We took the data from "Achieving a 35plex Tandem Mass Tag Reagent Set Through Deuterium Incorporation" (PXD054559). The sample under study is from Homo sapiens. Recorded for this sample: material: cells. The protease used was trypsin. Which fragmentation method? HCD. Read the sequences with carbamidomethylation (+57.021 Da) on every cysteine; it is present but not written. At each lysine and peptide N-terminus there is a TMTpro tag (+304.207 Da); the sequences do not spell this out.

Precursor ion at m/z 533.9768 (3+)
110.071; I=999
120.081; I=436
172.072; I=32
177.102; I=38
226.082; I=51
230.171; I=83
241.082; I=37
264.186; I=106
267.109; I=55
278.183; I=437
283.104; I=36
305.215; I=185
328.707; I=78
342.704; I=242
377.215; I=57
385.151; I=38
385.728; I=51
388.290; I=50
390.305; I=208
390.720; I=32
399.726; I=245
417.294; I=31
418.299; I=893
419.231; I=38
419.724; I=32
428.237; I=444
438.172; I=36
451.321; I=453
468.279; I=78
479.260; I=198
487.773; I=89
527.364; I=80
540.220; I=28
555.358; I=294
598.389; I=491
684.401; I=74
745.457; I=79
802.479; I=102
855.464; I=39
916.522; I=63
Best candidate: IHENGFFK (confidence 0.99)
Elemental formula: C63[13C]14H116N14[15N]4O18; Calculated mass: 1598.9066 Da; Share of listed intensity explained: 85%; Cleavages seen: 7 of 7; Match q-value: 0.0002; Observed mass: 1598.909 Da; Residues whose order the peaks leave open: none
Peak annotations: 110.071 imm(H) | 120.081 imm(F) | 172.072 int(NG) | 267.109 int(HE) | 278.183 b2^2 | 305.215 cleaved tag | 342.704 b3^2 | 390.305 a1 | 390.720 b4-18^2 | 399.726 b4^2 | 418.299 b1 | 419.231 b5-18^2 | 419.724 b5-17^2 | 428.237 b5^2 | 438.172 int(HENG) | 451.321 y1 | 527.364 a2 | 555.358 b2 | 598.389 y2 | 684.401 b3 | 745.457 y3 | 802.479 y4 | 855.464 b5 | 916.522 y5